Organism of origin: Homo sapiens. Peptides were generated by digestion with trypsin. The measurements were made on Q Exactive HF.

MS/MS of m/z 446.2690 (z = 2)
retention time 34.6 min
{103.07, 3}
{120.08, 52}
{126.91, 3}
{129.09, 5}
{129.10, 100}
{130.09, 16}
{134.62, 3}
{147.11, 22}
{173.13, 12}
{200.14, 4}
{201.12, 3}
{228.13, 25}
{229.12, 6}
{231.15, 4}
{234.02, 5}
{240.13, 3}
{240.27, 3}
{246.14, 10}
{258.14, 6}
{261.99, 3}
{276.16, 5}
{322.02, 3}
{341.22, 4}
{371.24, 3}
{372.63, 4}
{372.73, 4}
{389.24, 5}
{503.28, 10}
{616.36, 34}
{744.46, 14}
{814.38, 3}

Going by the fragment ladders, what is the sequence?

Given a precursor m/z of 446.2690 and a charge of 2+, the neutral mass equals 890.523 Da.

y ladder from the C-terminus, baseline water + proton = 19.018:
y1 147.11: +128.09 = K
y2 276.16: +129.05 = E
y3 389.24: +113.08 = L/I
y4 503.28: +114.04 = N
y5 616.36: +113.08 = L/I
y6 744.46: +128.10 = K
Difference between MH+ and the last y ion: 147.07 = F

Matched to FKLNIEK, 890.523 Da calc. Telling L from I takes more than these masses.

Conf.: 99%
Labelled peaks:
147.11: y1
276.16: y2
389.24: y3
503.28: y4
616.36: y5
744.46: y6
372.73: y6++
129.10: y1-H2O
130.09: y1-NH3
258.14: y2-H2O
371.24: b3-H2O
200.14: LN-CO internal
228.13: LN internal
341.22: LNI internal
120.08: imm. F